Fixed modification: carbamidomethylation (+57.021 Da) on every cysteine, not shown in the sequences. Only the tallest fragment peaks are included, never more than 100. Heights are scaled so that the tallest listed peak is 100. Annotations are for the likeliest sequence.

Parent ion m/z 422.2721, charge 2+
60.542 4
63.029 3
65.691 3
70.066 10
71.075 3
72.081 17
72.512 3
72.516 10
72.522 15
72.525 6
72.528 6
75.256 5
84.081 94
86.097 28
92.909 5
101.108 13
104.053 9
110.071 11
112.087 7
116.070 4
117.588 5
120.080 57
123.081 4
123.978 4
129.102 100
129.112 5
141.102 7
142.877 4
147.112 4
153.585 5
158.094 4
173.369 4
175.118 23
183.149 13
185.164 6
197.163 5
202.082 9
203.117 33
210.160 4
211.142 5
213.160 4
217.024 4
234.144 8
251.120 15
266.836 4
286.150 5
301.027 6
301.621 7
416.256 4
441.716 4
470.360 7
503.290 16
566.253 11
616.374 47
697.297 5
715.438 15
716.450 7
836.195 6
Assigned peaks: 84.08 imm(K-NH3); 616.37 y(6); 86.10 imm(L/I); 175.12 y(1); 72.08 imm(V); 503.29 y(5); 715.44 y(7); 101.11 a(1); 112.09 imm(R-NH3); 129.11 imm(R); 211.14 b(2)-NH3; 286.15 y(3)-NH3; 158.09 y(1)-NH3; 210.16 b(2)-H2O; 416.26 y(4)
Potential peptides: {"KVLSIAGR": "99%"}
Elemental formula: C37H70N12O10 | Backbone bonds with an ion: 5 of 7 | Observed mass: 842.530 Da

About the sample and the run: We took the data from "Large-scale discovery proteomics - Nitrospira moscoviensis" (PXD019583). Organism of origin: Nitrospira moscoviensis. Sample conditions: run type: fraction series; strain: M-1; genome: NZ_CP011801.1; material: cells; medium: NOB mineral salts medium with nitrite; setting: membrane bioreactor, steady state; extract: soluble protein fraction, high pH reversed-phase fractionated; fraction: high pH fraction 5. Digestion: trypsin. These spectra were measured on Q Exactive.